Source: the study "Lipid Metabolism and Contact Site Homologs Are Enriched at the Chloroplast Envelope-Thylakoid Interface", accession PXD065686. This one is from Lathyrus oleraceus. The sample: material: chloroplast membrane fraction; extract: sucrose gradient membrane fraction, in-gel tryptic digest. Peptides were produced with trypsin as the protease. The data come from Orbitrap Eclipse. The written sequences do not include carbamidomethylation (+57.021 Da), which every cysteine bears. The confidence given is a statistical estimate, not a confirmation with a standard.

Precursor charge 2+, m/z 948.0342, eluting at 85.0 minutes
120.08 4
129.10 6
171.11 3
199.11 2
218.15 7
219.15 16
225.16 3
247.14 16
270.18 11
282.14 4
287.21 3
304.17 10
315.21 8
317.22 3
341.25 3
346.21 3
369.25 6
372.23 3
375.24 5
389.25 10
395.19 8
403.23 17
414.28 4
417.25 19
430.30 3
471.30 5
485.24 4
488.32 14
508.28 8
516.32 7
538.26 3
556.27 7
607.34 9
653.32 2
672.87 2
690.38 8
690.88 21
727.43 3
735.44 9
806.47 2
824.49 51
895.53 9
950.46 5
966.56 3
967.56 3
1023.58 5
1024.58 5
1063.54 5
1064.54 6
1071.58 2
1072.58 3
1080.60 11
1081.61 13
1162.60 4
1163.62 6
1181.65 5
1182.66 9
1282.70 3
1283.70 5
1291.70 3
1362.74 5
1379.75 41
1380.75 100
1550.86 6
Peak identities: y2 at 218.15, y3 at 317.22, y4 at 430.30, y7 at 727.43, y8 at 824.49, y9 at 895.53, y10 at 966.56, y11 at 1023.58, y12 at 1080.60, y13 at 1181.65, y14 at 1282.70, y15 at 1379.75, y15(2+) at 690.38, b2 at 247.14, b3 at 346.21, b4 at 403.23, b5 at 516.32, b12 at 1071.58, a2 at 219.15, a4 at 375.24, a5 at 488.32, internal VGL at 270.18, internal FVG at 304.17, internal IVK at 341.25, internal PPAE at 395.19, internal FVGL at 417.25, internal PTTGGA at 485.24, internal PPAEI at 508.28, internal PPAEIV at 607.34, immonium F at 120.08, y10+i at 967.56, y11+i at 1024.58, b12+i at 1072.58, y12+i at 1081.61
Proposed sequence: VFVGLPTTGGAAPPAEIVKA
P(correct): 99%
Explained intensity: 56%
Cleavages seen: 15 of 19
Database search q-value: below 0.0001